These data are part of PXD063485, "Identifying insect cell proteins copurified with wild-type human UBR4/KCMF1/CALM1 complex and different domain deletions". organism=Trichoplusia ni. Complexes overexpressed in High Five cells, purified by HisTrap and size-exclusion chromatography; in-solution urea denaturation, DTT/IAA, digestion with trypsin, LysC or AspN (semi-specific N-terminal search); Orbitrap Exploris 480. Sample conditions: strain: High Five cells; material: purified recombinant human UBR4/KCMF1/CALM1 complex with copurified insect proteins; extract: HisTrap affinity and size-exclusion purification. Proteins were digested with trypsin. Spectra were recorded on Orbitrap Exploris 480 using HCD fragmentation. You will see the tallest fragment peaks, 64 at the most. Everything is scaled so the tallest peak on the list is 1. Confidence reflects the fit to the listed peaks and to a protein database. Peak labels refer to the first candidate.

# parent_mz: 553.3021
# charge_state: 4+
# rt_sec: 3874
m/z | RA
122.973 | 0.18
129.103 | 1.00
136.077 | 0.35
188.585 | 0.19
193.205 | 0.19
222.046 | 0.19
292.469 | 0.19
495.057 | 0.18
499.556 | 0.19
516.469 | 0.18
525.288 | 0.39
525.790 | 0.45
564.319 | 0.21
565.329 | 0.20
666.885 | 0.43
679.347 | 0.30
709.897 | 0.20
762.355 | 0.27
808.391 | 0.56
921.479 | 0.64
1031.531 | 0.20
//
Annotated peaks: imm. Y (136.08) | y8²⁺ (525.29) | y8²⁺+i (525.79) | y4 (564.32) | y11²⁺ (666.89) | y5 (679.35) | b6-NH3 (762.36) | y6 (808.39) | y7 (921.48) | b9-NH3 (1031.53)
Assignment: QMKLDYVLGLKIEDFLER 90%
Mods: none
Calculated monoisotopic mass: 2209.1817 Da
Explained intensity: 57%
Backbone bonds with an ion: 6 of 17
From protein: Small ribosomal subunit protein uS4 (LOC113502023, A0A7E5WFJ6)
Protein positions: 92-109
Organism: Trichoplusia ni
Precursor neutral mass: 2209.179 Da